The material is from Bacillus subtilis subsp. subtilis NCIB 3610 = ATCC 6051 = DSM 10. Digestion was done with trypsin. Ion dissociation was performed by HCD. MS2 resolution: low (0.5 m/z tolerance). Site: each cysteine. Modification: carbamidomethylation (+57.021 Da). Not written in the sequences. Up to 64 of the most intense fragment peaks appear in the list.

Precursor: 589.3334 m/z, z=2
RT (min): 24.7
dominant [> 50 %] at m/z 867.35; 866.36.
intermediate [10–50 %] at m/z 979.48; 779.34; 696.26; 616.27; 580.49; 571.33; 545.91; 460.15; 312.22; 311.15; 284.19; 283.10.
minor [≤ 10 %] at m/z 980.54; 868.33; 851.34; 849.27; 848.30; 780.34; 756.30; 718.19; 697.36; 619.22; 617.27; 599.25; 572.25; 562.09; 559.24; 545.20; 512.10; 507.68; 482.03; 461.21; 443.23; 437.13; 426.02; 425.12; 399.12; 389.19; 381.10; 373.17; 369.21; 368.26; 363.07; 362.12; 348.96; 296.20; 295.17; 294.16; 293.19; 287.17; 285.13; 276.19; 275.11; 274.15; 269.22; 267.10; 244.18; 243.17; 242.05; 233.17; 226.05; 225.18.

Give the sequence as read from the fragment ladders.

The 2+ precursor at m/z 589.3334 corresponds to a neutral mass of 1176.652 Da.

From the C-terminus, the y series, with water plus one proton (19.018) as its origin:
y? 460.15: +441.13 = a stretch of undetermined residues
y? 559.24: +99.09 = V
y? 616.27: +57.03 = G
y? 779.34: +163.07 = Y
y? 866.36: +87.02 = S
y? 979.48: +113.12 = L/I
Taking the last y ion from MH+ leaves 198.18 = possibly P + T, or V + V

Stepping through the b ions from the N-terminus, beginning from a proton (1.007):
b? 312.22: +311.21 = a stretch of undetermined residues
b? 399.12: +86.90 = S
b? 619.22: +220.10 = possibly G + Y

Sequence with mass gaps: <gap 198.18>LSYGV<gap 441.13>. L is written for L/I.

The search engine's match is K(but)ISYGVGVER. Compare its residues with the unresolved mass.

198.18 = K(but) (calculated 198.137)
441.13 = GVER (calculated 441.234)
Calculated mass 1176.650 Da; observed 1176.652 Da.

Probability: 90%
Identified fragments:
mz,ion
460.15,y4+
559.24,y5+
616.27,y6+
779.34,y7+
866.36,y8+
979.48,y9+
312.22,b2+
399.12,b3+
619.22,b5+
287.17,y2-NH3+
443.23,y4-NH3+
599.25,y6-NH3+
848.30,y8-H2O+
295.17,b2-NH3+
545.20,b4-NH3+
580.49,precursor-H2O++
617.27,y6+ M+1
780.34,y7+ M+1
867.35,y8+ M+1
980.54,y9+ M+1